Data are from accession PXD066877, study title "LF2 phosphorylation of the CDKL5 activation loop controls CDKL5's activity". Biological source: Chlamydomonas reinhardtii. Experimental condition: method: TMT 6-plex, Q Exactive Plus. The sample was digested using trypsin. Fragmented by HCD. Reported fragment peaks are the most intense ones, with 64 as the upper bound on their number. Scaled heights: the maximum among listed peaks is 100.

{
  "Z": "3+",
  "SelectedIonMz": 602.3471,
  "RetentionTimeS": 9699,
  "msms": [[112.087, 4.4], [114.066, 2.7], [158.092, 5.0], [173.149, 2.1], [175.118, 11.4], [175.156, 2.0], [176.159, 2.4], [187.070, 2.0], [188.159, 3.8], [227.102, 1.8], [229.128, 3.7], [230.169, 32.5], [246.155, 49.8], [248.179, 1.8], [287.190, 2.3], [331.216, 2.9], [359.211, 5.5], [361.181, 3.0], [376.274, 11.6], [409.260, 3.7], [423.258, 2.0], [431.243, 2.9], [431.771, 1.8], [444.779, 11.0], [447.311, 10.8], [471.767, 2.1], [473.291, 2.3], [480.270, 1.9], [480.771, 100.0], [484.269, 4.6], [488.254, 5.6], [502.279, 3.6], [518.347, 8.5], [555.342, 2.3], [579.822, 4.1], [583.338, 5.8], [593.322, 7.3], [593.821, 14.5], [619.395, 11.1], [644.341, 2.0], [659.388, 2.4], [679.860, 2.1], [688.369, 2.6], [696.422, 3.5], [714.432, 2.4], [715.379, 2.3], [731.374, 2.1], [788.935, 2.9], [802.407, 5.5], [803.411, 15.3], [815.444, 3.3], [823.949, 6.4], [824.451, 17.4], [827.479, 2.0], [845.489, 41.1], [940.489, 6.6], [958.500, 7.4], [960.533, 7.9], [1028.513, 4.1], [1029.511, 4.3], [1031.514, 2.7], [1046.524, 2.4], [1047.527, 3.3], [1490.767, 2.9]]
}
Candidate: [TMT6plex]-EEK[TMT6plex]DPETAAK[TMT6plex] (prob. 99%)
Mods: a TMT 6/10/11-plex tag on the N-terminus, a TMT 6/10/11-plex tag on K3 and a TMT 6/10/11-plex tag on K10; Theoretical neutral mass: 1804.0187 Da; Protein's organism: Chlamydomonas reinhardtii; Observed mass: 1804.019 Da; Residues whose order the peaks leave open: P5-E6
Peaks accounted for:
- internal PE, 227.102
- cleaved tag, 230.169
- a1, 331.216
- b1, 359.211
- y1, 376.274
- b3++, 423.258
- y2, 447.311
- b4-H2O++, 471.767
- internal K[TMT6plex]D, 473.291
- b4++, 480.771
- b2, 488.254
- y3, 518.347
- b6++, 593.821
- y4, 619.395
- b7++, 644.341
- y8++, 659.388
- b8++, 679.860
- b9++, 715.379
- y6-H2O, 827.479
- y6, 845.489
- b4, 960.533